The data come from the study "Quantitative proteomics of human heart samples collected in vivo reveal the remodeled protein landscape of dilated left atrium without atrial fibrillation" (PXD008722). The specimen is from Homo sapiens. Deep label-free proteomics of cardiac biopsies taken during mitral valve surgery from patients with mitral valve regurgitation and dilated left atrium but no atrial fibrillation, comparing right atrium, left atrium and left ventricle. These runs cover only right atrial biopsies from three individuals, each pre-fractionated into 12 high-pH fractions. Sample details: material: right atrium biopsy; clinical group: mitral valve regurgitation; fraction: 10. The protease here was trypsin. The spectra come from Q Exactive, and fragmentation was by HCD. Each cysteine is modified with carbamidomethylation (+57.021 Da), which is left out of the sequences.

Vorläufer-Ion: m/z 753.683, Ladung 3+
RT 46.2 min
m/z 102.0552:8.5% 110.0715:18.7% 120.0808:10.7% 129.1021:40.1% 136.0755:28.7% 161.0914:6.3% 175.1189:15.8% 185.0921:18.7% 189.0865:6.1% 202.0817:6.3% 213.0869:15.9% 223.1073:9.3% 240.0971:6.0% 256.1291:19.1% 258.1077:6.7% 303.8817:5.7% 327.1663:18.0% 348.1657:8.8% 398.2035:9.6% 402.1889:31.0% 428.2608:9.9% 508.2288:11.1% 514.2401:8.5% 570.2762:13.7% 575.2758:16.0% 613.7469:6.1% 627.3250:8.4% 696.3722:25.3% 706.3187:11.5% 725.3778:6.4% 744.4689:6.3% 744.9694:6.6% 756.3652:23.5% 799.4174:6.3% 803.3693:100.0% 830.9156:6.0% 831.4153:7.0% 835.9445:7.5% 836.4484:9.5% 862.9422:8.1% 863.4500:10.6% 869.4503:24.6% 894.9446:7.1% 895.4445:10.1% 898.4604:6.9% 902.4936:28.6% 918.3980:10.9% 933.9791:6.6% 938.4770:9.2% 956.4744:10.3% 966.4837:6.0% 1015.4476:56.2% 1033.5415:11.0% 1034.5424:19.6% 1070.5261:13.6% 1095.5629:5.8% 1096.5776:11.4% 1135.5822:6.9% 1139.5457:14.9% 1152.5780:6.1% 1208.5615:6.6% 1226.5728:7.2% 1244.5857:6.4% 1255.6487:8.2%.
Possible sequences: {"[Gln->pyro-Glu]-QAPPHIELSNSSPDPMAEAER": "near certain, 99%"}
Chemical formula: C95H147N27O35S | Bonds covered: 12 of 20 | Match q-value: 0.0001 | Source protein: PALM2-AKAP2 fusion protein (PALM2AKAP2, Q9Y2D5) | Position in protein: 341-361 | Species: Homo sapiens
Fragment matches: Imm-E at 102.0552 | Imm-H at 110.0715 | y1 at 175.1189 | SP internal at 185.0921 | SN internal at 202.0817 | PD internal at 213.0869 | y7++ at 402.1889 | y9++ at 508.2288 | b5 at 514.2401 | b11-H2O++ at 570.2762 | y5 at 575.2758 | b6 at 627.3250 | y6 at 706.3187 | b7 at 756.3652 | y7 at 803.3693 | b8 at 869.4503 | y8 at 918.3980 | b9-H2O at 938.4770 | b9 at 956.4744 | y9 at 1015.4476 | b10 at 1070.5261 | b11-H2O at 1139.5457 | b12-H2O at 1226.5728 | b12 at 1244.5857